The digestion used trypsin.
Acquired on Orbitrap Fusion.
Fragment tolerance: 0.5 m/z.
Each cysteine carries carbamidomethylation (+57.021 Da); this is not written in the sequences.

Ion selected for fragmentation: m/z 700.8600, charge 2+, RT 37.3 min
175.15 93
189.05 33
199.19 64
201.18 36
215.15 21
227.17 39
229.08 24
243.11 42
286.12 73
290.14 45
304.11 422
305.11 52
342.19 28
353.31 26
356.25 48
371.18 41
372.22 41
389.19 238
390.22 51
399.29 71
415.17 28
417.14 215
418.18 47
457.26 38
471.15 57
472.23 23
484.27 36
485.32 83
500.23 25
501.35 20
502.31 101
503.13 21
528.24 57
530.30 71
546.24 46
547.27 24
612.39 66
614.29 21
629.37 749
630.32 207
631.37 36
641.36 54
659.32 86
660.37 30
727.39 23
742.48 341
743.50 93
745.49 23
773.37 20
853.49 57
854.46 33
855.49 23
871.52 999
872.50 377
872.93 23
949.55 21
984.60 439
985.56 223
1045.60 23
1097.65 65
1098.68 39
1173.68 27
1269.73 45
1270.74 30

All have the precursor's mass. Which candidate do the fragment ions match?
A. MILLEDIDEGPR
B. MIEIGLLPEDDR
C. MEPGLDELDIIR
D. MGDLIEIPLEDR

Candidate D. Matched b and y ion counts: 3 for A, 6 for B, 5 for C and 13 for D.

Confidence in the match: 0.99
Peak annotations: 175.15 y1, 290.14 y2, 629.37 y5, 742.48 y6, 871.52 y7, 984.60 y8, 1097.65 y9, 1269.73 y11, 189.05 b2, 304.11 b3, 417.14 b4, 530.30 b5, 659.32 b6, 612.39 y5-NH3, 853.49 y7-H2O, 286.12 b3-H2O, 399.29 b4-H2O, 641.36 b6-H2O, 389.19 a4, 502.31 a5, 418.18 b4 isotope, 630.32 y5 isotope, 660.37 b6 isotope, 743.50 y6 isotope, 872.50 y7 isotope, 985.56 y8 isotope, 1098.68 y9 isotope, 1270.74 y11 isotope